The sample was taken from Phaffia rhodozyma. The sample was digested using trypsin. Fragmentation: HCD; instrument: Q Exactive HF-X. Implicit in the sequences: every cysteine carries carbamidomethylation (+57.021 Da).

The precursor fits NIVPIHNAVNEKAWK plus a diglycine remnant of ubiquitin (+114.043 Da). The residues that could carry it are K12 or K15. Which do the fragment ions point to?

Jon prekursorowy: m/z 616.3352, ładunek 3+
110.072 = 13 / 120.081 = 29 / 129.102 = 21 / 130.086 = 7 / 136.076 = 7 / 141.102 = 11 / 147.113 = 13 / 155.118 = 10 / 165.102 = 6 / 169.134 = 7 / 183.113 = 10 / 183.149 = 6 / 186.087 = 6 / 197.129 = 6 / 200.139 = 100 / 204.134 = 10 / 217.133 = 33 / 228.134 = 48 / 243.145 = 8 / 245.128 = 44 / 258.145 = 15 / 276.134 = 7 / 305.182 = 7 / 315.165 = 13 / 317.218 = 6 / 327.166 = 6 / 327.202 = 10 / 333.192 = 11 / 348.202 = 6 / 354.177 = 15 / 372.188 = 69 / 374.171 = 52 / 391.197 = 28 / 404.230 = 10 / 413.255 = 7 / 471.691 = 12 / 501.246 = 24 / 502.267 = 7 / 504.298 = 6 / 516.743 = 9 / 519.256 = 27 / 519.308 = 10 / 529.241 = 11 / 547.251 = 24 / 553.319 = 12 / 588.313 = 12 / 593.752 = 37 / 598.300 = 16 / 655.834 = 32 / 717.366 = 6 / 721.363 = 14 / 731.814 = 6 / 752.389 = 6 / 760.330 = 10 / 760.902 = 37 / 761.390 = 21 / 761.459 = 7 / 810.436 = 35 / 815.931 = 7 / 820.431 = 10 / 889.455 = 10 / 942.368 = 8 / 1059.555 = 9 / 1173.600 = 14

The residue carrying it is K12: NIVPIHNAVNEK[GG]AWK. Modification at K12 explains y1 at 147.113, y2 at 333.192 and y3 at 404.230; modification at K15 does not.

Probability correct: 99%
Marked peaks:
110.072 → H immonium
129.102 → y1-H2O
130.086 → y1-NH3
147.113 → y1
200.139 → a2
228.134 → b2
327.202 → b3
333.192 → y2
348.202 → int(PIH)
404.230 → y3
655.834 → y10++
752.389 → y12-NH3++
760.902 → y12++
810.436 → y13++
889.455 → y6
1059.555 → y8
1173.600 → y9